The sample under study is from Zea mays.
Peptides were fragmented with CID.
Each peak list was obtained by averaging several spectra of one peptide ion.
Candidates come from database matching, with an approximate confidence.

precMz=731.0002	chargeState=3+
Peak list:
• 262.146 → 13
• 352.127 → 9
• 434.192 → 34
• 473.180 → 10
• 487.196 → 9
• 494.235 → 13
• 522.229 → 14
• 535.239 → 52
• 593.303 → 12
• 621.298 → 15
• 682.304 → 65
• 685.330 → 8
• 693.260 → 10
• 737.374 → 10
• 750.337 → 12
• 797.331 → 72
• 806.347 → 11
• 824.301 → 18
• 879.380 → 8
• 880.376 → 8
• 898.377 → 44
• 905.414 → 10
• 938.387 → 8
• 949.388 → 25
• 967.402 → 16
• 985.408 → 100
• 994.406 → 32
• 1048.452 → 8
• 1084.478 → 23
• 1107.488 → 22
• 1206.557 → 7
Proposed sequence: GIMGYVEEDLVSTDFTGDSR - almost certain, 99%
Mods: none | Molecular formula: C93H143N23O36S | Calculated mass: 2189.9787 Da | From protein: Glyceraldehyde-3-phosphate dehydrogenase 2, cytosolic (GAPC2, Q09054) | Protein positions: 274-293 | Order not shown by the fragments: G1-Y5, G17-D18, S19-R20
Peaks accounted for:
mz,ion
262.15,y2
352.13,internal MGY
434.19,y4
473.18,internal VEED
487.20,internal EEDL
494.24,a5
522.23,b5
535.24,y5
593.30,a6
621.30,b6
682.30,y6
750.34,b7
797.33,y7
879.38,b8
880.38,y8-18
898.38,y8
967.40,y9-18
985.41,y9
994.41,b9
1084.48,y10
1107.49,b10
1206.56,b11